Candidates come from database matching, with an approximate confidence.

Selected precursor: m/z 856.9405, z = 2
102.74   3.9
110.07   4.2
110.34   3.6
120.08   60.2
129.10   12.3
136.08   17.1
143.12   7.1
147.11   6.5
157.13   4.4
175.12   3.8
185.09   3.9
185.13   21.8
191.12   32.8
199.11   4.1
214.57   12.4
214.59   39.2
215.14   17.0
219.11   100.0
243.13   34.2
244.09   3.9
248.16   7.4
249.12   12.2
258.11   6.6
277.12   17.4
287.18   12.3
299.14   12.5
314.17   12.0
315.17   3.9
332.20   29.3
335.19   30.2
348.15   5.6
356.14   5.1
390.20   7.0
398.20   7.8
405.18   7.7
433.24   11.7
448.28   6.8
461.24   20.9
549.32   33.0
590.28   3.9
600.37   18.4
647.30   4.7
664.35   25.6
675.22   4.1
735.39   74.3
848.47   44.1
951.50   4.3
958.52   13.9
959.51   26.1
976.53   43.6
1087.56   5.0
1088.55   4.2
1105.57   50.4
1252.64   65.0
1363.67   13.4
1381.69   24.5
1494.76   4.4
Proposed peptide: FALEFEQIADTLSTK
Probability: 99%
Mods: none | Precursor mass error: -0.2 ppm | Share of listed intensity explained: 83% | Residues whose order the peaks leave open: F1-A2
Ions assigned: [(147.11, "y1 +K"), (248.16, "y2 +T"), (335.19, "y3 +S"), (448.28, "y4 +L"), (549.32, "y5 +T"), (664.35, "y6 +D"), (735.39, "y7 +A"), (848.47, "y8 +I"), (976.53, "y9 +Q"), (1105.57, "y10 +E"), (1252.64, "y11 +F"), (1381.69, "y12 +E"), (1494.76, "y13 +L"), (219.11, "b2 +FA"), (332.20, "b3 +L"), (461.24, "b4 +E"), (129.10, "y1-H2O"), (958.52, "y9-H2O"), (959.51, "y9-NH3"), (1087.56, "y10-H2O"), (1088.55, "y10-NH3"), (1363.67, "y12-H2O"), (191.12, "a2"), (433.24, "a4"), (157.13, "internal-AL-CO"), (185.13, "internal-AL"), (215.14, "internal-TL"), (243.13, "internal-LE"), (249.12, "internal-EF-CO"), (258.11, "internal-EQ"), (277.12, "internal-EF"), (314.17, "internal-ALE"), (390.20, "internal-LEF"), (405.18, "internal-FEQ"), (120.08, "imm F")]

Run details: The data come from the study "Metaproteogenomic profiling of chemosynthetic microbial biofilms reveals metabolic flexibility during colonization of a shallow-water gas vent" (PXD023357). Recorded for this sample: organism: microbial mat metagenome (Epsilon- and Gammaproteobacteria); material: filamentous microbial biofilm; setting: shallow-water marine gas vent, about 3 m depth; extract: total protein, Laemmli buffer and urea, in-gel trypsin digest; method: label-free nanoLC-MS/MS, C18, Q Exactive HF, data-dependent acquisition. Digested with trypsin.